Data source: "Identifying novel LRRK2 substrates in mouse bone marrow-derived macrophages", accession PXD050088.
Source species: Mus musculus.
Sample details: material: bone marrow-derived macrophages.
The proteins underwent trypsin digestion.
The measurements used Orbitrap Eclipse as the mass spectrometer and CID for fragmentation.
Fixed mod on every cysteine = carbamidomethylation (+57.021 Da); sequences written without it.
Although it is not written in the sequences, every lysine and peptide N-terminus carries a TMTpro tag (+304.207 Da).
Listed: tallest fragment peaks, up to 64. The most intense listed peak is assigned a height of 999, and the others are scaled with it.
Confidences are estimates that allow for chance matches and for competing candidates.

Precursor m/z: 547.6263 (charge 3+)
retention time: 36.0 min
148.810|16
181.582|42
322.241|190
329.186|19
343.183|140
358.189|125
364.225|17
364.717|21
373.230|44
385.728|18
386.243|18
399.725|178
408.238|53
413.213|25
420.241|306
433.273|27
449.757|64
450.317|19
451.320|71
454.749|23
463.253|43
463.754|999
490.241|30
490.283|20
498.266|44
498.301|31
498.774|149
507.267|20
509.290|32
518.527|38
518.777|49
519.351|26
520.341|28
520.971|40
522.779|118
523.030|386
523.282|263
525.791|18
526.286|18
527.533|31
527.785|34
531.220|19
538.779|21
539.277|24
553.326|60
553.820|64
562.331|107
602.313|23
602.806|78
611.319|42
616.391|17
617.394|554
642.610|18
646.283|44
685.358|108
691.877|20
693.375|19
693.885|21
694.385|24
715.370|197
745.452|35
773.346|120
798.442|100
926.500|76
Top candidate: DQHLQPS[+79.9663]K
ID confidence: very high
Close rivals: none in contention
Formula: C56[13C]14H116N15[15N]4O23P
Calculated mass: 1639.8580 Da
Precursor error: -0.6 ppm
Intensity explained: 60%
Bond coverage: 5 of 7
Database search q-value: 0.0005
Taxon: Mus musculus
Assignments:
mz,ion
343.183,b(3)^2
358.189,y(3)^2
373.230,y(4)-H3PO4^2
399.725,b(4)^2
413.213,y(4)-H2O^2
420.241,b(1)
451.320,y(1)
454.749,b(5)-H2O^2
463.754,b(5)^2
498.301,y(6)-H3PO4^2
507.267,QHLQ internal
520.341,y(2)-H3PO4
538.779,y(6)-NH3^2
539.277,y(6)-NH3^2 iso1
562.331,y(7)-H3PO4^2
602.313,y(7)-H2O^2
602.806,y(7)-NH3^2
611.319,y(7)^2
617.394,y(3)-H3PO4
685.358,b(3)
715.370,y(3)
745.452,y(4)-H3PO4
798.442,b(4)
926.500,b(5)